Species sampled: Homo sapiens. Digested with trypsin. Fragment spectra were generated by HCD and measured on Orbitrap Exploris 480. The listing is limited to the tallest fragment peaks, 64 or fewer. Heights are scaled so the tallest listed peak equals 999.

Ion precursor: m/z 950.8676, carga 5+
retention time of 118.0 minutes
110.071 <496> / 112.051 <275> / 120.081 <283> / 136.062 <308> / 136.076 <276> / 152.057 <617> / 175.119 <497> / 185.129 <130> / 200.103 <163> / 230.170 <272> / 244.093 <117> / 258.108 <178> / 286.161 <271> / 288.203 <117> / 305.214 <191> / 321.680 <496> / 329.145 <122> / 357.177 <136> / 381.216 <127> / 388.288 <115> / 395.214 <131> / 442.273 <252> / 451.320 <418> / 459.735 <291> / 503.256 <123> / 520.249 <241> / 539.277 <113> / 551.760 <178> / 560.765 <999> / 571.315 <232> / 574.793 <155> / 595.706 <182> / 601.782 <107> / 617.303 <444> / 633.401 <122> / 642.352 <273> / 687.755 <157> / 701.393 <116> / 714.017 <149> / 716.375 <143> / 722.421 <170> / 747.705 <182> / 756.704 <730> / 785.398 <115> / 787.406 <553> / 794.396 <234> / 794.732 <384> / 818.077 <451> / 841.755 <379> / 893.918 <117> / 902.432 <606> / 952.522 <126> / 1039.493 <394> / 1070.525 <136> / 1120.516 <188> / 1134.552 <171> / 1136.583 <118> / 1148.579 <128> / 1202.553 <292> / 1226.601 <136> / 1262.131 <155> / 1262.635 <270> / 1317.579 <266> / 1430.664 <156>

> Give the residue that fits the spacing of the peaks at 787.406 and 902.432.
With a residue mass of 115.027, aspartate (D) matches the gap of 115.026.

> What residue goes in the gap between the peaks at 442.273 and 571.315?
Gap 129.042: glutamate (E), residue mass 129.043.

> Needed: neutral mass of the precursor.
The calculation (m/z − 1.00728) × 5 returns 4749.302 Da.

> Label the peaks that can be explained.
y1 175.119
y4 503.256
y5 617.303
y6 716.375
y7 787.406
y8 902.432
y9 1039.493
y9^2+ 520.249
y10 1202.553
y10^2+ 601.782
y11 1317.579
y12 1430.664
y15^2+ 893.918
b1 442.273
b2 571.315
b2^2+ 286.161
b3 642.352
b3^2+ 321.680
b4^2+ 395.214
b5^2+ 459.735
b7 1120.516
b7^2+ 560.765
b16^2+ 1070.525
b16^3+ 714.017
b17^2+ 1134.552
b17^3+ 756.704
b18^3+ 794.396
b19^2+ 1226.601
b19^3+ 818.077
b20^2+ 1262.131
b20^3+ 841.755
b7-H2O^2+ 551.760
internal-LA 185.129
internal-AQ 200.103
internal-QD 244.093
internal-EQ 258.108
internal-AQE 329.145
internal-VEQ 357.177
imm(H) 110.071
imm(F) 120.081
imm(Y) 136.076
whole tag 305.214
b18^3+ isotope 794.732
b20^2+ isotope 1262.635

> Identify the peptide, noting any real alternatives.
1. [+304.2071]-HEAFESDLAAHQDRVEQIAAIAQELNELDYHDAVNVNDR 99%

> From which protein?
Alpha-actinin-2 (ACTN2, P35609), residues 444 to 482.

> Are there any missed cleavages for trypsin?
1, on the C-terminal side of R14.

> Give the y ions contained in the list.
y1, y4, y5, y6, y7, y8, y9, y10, y11, y12 and y15.

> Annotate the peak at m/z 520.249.
m/z 520.249, ion y9^2+, the last 9 residues (HDAVNVNDR), charge 2+.